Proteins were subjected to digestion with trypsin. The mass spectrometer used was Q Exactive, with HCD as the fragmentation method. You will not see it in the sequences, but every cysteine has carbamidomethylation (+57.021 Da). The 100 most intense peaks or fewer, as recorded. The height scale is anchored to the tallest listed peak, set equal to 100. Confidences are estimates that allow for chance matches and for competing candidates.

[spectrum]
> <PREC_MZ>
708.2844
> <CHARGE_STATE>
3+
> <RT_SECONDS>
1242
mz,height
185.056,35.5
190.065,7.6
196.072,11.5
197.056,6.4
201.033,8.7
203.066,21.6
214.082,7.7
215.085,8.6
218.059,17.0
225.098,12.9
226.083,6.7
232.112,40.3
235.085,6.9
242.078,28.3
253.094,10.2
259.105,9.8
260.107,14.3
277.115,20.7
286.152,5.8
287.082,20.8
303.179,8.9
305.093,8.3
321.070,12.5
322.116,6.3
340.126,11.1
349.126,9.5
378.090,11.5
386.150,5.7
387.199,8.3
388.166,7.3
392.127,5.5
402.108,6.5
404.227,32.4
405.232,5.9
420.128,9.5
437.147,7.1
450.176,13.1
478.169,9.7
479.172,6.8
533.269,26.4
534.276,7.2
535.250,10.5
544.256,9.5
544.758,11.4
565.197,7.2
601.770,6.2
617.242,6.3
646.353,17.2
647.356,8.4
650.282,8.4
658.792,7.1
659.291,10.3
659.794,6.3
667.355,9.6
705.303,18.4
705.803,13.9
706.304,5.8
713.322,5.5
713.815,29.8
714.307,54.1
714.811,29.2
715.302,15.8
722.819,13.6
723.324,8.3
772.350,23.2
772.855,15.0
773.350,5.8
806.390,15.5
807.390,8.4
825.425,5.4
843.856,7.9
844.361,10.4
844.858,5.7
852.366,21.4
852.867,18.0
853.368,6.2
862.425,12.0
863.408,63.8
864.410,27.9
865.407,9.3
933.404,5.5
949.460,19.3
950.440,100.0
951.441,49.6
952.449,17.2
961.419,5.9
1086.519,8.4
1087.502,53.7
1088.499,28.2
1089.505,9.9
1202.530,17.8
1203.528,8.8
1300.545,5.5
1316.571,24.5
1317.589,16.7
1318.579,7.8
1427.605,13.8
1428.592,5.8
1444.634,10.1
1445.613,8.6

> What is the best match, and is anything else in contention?
DSGCCVQNDHSGCIQ(deam)TQR
Match probability: 0.99

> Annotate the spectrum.
950.440: y8; 863.408: y7; 714.307: y12-17^2+; 1087.502: y9; 951.441: y8 isotope; 232.112: internal CV-28; 185.056: b2-18; 404.227: y3; 713.815: y12-18^2+; 714.811: y12-17^2+ isotope; 242.078: b3-18; 1088.499: y9 isotope; 864.410: y7 isotope; 533.269: y4; 1316.571: y11; 772.350: y13^2+; 203.066: b2; 852.366: y14^2+; 287.082: internal SGC-18; 852.867: y14^2+ isotope; 1202.530: y10; 952.449: y8 2nd isotope; 646.353: y5; 218.059: internal GC; 806.390: y6; 772.855: y13^2+ isotope; 260.107: internal CV; 1427.605: y12-17; 722.819: y12^2+; 225.098: internal HS; 321.070: internal CC; 378.090: internal GCC; 544.758: y9^2+ isotope; 340.126: internal DHS; 535.250: y9-18^2+; 844.361: y14-17^2+ isotope; 659.291: y11^2+ isotope; 253.094: internal DH; 1444.634: y12; 1089.505: y9 2nd isotope; 544.256: y9^2+; 865.407: y7 2nd isotope; 303.179: y2; 1203.528: y10 isotope; 650.282: y11-17^2+; 807.390: y6 isotope; 647.356: y5 isotope; 723.324: y12^2+ isotope; 305.093: internal SGC; 387.199: y3-17; 843.856: y14-17^2+; 190.065: internal GC-28; 388.166: internal CVQ; 534.276: y4 isotope; 658.792: y11^2+; 402.108: b4-18; 659.794: y11^2+ 2nd isotope; 322.116: internal DHS-18; 853.368: y14^2+ 2nd isotope; 601.770: y10^2+; 405.232: y3 isotope; 286.152: y2-17; 773.350: y13^2+ 2nd isotope; 844.858: y14-17^2+ 2nd isotope; 933.404: y8-17

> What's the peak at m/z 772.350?
Identity of m/z 772.350: y13^2+ - the last 13 residues (VQNDHSGCIQTQR), charge 2+.